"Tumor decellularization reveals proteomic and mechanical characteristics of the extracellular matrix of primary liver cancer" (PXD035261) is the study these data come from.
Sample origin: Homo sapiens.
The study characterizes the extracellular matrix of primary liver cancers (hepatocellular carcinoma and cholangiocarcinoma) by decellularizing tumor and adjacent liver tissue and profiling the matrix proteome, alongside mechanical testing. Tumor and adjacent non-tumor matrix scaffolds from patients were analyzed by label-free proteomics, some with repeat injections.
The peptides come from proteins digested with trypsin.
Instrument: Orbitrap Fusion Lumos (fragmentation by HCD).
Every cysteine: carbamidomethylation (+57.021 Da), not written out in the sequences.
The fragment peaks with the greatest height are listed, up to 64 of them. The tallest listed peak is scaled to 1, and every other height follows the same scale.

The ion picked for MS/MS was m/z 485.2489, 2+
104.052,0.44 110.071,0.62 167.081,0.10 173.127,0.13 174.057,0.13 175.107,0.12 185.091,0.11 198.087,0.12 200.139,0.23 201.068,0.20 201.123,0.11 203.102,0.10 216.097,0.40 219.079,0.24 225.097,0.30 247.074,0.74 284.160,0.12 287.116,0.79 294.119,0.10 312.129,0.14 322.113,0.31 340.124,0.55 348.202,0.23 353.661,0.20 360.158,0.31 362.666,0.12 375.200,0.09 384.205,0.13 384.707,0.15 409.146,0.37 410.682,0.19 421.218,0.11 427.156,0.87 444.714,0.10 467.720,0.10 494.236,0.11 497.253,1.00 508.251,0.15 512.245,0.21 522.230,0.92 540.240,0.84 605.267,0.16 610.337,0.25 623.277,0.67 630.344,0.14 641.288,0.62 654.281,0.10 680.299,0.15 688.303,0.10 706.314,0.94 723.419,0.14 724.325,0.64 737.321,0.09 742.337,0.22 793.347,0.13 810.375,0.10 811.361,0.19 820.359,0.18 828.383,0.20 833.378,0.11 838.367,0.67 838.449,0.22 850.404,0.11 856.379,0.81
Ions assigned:
| m/z | ion |
|---|---|
| 104.052 | imm M |
| 110.071 | imm H |
| 219.079 | a2 |
| 247.074 | b2 |
| 287.116 | y2 |
| 348.202 | internal-PLH |
| 360.158 | b3 |
| 497.253 | y4 |
| 610.337 | y5 |
| 723.419 | y6 |
| 838.449 | y7 |
Putative peptide: MDLLPLHM (near certain)
Mods: none
Error: +0.9 ppm
Share of listed intensity explained: 26%
Bonds covered: 5 of 7
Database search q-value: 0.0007
Source protein: Protein-glutamine gamma-glutamyltransferase 2 (TGM2, P21980)
Taxon: Homo sapiens